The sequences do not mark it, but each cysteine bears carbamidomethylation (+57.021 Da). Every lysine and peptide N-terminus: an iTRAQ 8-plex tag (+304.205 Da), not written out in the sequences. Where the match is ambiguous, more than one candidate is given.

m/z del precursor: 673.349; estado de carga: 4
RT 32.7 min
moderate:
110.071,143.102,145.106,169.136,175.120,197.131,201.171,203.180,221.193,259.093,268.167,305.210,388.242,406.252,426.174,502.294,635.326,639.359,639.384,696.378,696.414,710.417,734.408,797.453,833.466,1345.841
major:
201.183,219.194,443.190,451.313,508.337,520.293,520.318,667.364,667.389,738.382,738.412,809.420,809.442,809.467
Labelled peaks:
451.313,y1 +K
508.337,y2 +G
639.384,y3 +M
696.414,y4 +G
797.453,y5 +T
406.252,b1 +T
520.293,b2 +N
667.364,b3 +F
738.412,b4 +A
809.442,b5 +A
502.294,b2-H2O
268.167,int PVA
305.210,tag ion
Possible identities:
- TNFAAPSGSNPVAIDFTGMGK (99%)
Modifications: only the fixed ones
Monoisotopic mass: 2689.3995 Da
Cleavages seen: 10 of 20
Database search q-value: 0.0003
Taxon: Arachis hypogaea
Residues whose order the peaks leave open: P6-F16

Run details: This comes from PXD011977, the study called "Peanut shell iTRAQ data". Source organism: Arachis hypogaea. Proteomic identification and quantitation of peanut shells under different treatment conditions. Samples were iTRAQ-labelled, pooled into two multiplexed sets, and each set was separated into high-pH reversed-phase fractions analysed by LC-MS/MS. Sample conditions: run type: fraction series; material: shell; extract: high-pH reversed-phase peptide fraction; itraq channels: mixed treatment conditions. Protease: trypsin. The mass spectrometer used for acquisition was TripleTOF 5600.